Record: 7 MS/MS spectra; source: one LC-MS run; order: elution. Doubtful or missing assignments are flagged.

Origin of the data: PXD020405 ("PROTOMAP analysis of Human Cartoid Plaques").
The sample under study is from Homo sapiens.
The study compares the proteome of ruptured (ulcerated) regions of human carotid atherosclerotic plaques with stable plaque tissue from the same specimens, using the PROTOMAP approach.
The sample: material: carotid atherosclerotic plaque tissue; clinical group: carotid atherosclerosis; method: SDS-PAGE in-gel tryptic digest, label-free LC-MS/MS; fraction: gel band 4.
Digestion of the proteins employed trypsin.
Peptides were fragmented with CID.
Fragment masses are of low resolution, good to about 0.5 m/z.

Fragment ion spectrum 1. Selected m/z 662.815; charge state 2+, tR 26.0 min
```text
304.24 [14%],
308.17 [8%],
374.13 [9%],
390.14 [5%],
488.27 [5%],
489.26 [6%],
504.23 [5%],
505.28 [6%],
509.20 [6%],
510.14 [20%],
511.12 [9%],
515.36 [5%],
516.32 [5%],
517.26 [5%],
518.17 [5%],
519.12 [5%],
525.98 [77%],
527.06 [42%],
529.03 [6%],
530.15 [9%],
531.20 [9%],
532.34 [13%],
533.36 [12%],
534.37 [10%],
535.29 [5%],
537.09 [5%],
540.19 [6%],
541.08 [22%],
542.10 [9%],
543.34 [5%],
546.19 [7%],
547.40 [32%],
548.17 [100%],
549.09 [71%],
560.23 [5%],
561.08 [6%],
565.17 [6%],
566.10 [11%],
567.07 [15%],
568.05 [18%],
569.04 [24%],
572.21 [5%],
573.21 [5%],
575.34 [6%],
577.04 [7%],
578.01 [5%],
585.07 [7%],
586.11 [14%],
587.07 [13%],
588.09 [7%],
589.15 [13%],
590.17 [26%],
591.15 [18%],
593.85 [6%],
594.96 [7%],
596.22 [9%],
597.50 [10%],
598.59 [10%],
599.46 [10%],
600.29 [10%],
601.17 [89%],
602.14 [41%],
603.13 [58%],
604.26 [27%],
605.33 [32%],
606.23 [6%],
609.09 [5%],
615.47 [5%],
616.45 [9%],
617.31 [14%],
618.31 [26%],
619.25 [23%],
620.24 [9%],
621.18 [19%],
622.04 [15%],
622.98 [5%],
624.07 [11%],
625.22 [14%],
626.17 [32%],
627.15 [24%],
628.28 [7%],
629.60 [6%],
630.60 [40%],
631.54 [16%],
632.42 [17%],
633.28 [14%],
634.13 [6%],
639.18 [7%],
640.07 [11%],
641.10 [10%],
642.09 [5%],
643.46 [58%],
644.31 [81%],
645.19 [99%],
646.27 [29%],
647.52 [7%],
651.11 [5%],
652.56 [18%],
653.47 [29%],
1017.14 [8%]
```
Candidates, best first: unidentified

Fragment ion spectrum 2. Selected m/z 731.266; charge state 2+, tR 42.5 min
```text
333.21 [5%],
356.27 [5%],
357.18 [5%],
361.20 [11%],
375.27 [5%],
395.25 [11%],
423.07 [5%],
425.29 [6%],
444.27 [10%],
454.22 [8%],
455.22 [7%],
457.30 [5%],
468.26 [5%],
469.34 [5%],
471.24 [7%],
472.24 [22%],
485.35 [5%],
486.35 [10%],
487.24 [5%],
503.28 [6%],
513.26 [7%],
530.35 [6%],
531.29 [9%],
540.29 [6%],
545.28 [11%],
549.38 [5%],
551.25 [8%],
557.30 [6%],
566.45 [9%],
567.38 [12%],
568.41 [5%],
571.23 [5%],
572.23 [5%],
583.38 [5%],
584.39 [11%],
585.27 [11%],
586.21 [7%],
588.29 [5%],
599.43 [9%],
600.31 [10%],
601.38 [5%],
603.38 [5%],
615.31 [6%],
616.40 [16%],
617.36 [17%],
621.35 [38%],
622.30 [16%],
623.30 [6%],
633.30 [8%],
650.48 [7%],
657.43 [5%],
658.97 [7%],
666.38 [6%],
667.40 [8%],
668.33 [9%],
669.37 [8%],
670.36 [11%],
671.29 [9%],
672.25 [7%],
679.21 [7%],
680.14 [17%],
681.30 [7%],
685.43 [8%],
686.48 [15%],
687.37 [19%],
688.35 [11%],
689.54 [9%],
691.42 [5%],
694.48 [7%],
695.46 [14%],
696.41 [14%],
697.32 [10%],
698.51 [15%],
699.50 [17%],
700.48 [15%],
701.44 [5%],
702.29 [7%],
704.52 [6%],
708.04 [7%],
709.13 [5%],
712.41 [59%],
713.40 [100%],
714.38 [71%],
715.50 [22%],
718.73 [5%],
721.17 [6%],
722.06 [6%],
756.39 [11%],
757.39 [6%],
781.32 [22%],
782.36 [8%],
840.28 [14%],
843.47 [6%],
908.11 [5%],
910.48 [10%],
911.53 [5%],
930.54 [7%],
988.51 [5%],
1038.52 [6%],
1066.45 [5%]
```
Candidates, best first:
1. M(+15.99)DC(+57.02)QEC(+57.02)PEGYR via the M+1 peak (0.80)
Peaks accounted for:
395.25 → y3
423.07 → b3
551.25 → b4
603.38 → y5-H2O
621.35 → y5
622.30 → y5 M+1
680.14 → b5
681.30 → b5 M+1
781.32 → y6
782.36 → y6 M+1
840.28 → b6
910.48 → y7
911.53 → y7 M+1
1038.52 → y8
1066.45 → b8

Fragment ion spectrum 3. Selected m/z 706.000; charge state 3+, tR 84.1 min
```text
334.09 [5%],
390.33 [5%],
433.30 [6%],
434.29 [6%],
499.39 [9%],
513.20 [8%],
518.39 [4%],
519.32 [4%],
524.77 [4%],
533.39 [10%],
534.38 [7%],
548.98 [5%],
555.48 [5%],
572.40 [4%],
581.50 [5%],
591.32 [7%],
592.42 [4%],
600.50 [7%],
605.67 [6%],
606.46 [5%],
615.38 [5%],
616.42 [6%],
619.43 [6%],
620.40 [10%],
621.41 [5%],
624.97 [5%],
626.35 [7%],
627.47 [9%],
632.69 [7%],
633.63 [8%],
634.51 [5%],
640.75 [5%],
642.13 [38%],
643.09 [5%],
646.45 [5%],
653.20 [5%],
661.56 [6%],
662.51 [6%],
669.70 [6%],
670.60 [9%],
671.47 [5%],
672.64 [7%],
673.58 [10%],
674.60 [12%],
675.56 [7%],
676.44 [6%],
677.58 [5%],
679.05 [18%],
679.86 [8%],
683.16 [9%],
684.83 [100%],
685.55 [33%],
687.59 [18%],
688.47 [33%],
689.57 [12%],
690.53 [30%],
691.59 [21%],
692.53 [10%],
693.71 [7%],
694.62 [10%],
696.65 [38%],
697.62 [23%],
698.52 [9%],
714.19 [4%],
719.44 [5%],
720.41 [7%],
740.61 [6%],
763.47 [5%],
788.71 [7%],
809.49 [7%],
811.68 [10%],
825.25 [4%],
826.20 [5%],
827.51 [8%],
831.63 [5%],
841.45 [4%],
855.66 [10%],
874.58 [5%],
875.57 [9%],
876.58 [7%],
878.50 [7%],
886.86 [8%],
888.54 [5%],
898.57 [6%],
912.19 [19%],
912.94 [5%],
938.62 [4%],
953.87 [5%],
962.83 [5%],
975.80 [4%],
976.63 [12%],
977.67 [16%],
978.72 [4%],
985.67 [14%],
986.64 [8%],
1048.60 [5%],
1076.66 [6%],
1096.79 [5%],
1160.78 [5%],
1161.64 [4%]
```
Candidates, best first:
1. NRLDC(+57.02)TQC(+57.02)LQHPWLM(+15.99)K (0.99)
Peaks accounted for:
499.39 → b4
642.13 → b5-NH3
643.09 → b5-NH3 M+1
679.05 → y10 2+
690.53 → y5
827.51 → y6
855.66 → b13 2+
888.54 → b7
912.19 → b14 2+
976.63 → b15-H2O 2+
985.67 → b15 2+

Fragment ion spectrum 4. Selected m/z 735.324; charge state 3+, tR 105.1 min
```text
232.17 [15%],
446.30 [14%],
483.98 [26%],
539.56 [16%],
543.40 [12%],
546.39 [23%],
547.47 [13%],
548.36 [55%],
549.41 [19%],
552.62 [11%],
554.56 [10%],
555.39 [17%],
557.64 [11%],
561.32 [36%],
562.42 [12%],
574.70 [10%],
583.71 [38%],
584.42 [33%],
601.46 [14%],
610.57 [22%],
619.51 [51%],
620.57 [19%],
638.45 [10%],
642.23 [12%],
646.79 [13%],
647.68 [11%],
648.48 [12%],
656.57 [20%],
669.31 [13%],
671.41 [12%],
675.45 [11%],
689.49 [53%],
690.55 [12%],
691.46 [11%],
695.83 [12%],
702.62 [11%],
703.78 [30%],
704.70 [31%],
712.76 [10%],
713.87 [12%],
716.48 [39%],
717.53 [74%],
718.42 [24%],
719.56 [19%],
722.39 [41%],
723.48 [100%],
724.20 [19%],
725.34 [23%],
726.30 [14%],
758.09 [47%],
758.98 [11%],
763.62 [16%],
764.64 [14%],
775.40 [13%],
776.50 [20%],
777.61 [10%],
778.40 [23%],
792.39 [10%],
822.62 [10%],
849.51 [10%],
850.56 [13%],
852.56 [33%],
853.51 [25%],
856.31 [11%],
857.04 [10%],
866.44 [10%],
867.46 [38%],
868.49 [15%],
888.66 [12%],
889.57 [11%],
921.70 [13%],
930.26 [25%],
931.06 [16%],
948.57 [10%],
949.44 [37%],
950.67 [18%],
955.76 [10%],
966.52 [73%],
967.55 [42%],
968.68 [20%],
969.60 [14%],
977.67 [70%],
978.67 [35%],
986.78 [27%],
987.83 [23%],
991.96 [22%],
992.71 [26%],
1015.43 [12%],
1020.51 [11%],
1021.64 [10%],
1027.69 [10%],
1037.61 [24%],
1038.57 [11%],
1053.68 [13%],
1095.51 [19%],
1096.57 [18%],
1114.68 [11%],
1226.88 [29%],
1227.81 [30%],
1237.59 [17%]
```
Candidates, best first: none found

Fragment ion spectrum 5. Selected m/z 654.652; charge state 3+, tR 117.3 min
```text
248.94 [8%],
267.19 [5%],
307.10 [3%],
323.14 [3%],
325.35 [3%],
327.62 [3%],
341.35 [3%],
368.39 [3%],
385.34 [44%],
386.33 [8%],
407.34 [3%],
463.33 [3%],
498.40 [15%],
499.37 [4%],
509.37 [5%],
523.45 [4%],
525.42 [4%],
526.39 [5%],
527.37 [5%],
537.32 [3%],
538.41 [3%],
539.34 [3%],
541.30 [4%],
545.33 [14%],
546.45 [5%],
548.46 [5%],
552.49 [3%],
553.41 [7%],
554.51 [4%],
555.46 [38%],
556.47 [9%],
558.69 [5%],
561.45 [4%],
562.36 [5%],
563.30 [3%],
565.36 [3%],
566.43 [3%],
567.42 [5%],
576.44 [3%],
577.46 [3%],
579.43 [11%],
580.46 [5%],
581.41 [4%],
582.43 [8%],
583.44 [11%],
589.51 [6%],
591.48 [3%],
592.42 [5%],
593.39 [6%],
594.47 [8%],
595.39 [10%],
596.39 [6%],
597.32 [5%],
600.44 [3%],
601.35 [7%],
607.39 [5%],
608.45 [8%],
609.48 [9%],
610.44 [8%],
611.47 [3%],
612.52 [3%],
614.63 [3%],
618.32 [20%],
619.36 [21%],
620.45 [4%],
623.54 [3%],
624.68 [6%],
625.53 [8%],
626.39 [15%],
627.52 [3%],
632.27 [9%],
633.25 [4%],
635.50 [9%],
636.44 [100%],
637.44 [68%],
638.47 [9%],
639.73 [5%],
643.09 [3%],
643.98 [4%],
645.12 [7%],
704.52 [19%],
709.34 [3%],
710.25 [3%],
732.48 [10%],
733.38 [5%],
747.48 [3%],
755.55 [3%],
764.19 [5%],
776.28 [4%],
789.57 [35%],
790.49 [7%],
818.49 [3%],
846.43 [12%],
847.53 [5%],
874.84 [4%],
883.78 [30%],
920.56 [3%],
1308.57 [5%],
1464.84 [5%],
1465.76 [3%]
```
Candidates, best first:
1. STQDLSDVSMDEVGIPLR (0.90)
Peaks accounted for:
385.34 → y3
386.33 → y3 M+1
498.40 → y4
499.37 → y4 M+1
545.33 → b5
546.45 → b5 M+1
555.46 → y5
556.47 → y5 M+1
608.45 → y11 2+
632.27 → b6
633.25 → b6 M+1
636.44 → y6-H2O
704.52 → b13 2+
747.48 → b7
789.57 → b15 2+
846.43 → b8
847.53 → b8 M+1
1308.57 → b12

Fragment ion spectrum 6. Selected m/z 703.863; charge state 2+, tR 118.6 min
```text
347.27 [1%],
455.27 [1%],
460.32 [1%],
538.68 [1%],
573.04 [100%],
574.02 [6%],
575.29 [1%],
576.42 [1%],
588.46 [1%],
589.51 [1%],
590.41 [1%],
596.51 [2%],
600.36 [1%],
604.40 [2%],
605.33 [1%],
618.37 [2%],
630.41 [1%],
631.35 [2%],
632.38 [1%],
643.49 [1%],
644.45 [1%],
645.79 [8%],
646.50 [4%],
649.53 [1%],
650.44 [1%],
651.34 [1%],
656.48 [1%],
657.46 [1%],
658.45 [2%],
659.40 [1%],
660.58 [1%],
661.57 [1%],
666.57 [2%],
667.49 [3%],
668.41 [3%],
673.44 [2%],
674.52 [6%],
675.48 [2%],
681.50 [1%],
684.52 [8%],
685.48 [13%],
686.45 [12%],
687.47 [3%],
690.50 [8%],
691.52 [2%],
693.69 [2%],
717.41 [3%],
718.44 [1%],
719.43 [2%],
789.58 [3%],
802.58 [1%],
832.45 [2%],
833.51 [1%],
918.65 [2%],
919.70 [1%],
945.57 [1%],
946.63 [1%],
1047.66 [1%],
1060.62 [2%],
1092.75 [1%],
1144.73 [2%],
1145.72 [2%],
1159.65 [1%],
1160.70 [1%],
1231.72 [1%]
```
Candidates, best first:
1. DFPEEVPFVVTK (0.99)
Peaks accounted for:
573.04 → y10 2+
618.37 → b5
646.50 → y11 2+
690.50 → y6
691.52 → y6 M+1
717.41 → b6
718.44 → b6 M+1
789.58 → y7
1144.73 → y10
1145.72 → y10 M+1

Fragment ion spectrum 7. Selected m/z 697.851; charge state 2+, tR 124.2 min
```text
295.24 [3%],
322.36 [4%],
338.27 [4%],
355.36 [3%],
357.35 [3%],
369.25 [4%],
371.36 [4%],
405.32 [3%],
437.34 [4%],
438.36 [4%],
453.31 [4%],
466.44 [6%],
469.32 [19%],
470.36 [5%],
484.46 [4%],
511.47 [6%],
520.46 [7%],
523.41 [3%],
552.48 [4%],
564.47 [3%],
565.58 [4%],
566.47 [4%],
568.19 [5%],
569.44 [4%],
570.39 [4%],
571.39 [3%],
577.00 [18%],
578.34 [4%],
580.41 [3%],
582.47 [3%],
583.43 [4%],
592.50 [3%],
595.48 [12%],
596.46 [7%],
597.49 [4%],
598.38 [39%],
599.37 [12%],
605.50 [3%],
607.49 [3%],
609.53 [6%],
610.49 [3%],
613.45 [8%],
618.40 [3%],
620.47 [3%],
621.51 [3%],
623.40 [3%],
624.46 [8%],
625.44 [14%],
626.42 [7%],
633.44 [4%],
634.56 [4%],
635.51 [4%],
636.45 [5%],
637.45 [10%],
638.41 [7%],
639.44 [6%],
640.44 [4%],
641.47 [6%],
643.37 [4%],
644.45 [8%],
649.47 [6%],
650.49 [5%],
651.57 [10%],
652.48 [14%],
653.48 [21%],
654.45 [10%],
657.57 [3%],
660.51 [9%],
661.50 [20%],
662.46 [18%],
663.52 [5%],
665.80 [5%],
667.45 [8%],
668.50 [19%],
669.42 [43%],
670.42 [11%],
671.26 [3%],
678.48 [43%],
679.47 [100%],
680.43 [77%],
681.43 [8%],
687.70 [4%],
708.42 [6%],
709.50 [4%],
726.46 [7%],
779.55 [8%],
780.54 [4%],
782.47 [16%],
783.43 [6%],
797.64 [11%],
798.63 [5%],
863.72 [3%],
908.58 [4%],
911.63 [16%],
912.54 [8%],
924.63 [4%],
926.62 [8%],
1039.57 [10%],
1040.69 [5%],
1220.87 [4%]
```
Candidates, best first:
1. ELLQELAEFM(+15.99)R (0.99)
Peaks accounted for:
322.36 → y2
338.27 → b3-H2O
466.44 → b4-H2O
469.32 → y3
470.36 → y3 M+1
484.46 → b4
577.00 → y9 2+
595.48 → b5-H2O
598.38 → y4
599.37 → y4 M+1
613.45 → b5
624.46 → y10-H2O 2+
669.42 → y5
670.42 → y5 M+1
708.42 → b6-H2O
726.46 → b6
779.55 → b7-H2O
782.47 → y6
783.43 → y6 M+1
797.64 → b7
798.63 → b7 M+1
908.58 → b8-H2O
911.63 → y7
912.54 → y7 M+1
926.62 → b8
1039.57 → y8
1040.69 → y8 M+1